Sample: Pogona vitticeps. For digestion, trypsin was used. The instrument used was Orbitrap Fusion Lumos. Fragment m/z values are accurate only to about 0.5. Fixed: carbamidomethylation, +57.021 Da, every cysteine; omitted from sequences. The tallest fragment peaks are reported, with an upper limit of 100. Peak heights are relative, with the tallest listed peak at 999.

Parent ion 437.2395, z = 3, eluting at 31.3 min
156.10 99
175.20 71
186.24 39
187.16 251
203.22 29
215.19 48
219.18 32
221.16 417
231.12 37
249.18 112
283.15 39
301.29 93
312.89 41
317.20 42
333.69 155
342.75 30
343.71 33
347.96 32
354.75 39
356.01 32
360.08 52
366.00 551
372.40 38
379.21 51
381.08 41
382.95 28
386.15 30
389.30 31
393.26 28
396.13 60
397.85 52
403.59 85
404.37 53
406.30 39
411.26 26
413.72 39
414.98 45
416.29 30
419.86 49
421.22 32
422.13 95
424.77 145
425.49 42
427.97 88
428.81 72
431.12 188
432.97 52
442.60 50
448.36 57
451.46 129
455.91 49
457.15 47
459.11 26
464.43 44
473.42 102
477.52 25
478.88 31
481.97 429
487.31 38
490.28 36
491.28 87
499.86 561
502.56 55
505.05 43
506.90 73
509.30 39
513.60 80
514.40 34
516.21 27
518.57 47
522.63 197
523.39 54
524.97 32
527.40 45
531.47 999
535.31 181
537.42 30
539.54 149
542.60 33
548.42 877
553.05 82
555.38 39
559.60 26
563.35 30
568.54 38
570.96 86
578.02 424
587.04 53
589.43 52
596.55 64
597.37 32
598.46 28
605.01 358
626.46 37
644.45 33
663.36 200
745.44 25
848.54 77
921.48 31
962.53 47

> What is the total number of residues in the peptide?
12 residues long.

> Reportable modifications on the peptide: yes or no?
No modifications to list.

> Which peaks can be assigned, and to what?
mz,ion
175.20,y1
317.20,y3
448.36,y4
535.31,y5
663.36,y6
848.54,y8
424.77,y8^2
962.53,y9
481.97,y9^2
531.47,y10^2
605.01,y11^2
403.59,y11^3
249.18,b2
221.16,a2
491.28,a5

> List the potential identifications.
TFVNGKKSMAAR
Probability: 99%

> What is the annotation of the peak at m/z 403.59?
You are looking at y11^3 at m/z 403.59, which corresponds to the last 11 residues (FVNGKKSMAAR), charge 3+.

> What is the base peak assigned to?
m/z 531.47, ion y10^2, the last 10 residues (VNGKKSMAAR), charge 2+.

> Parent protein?
Cytochrome b-c1 complex subunit 2, mitochondrial (UQCRC2, A0A6J0U360), residues 434 to 445.

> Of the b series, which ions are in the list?
b2.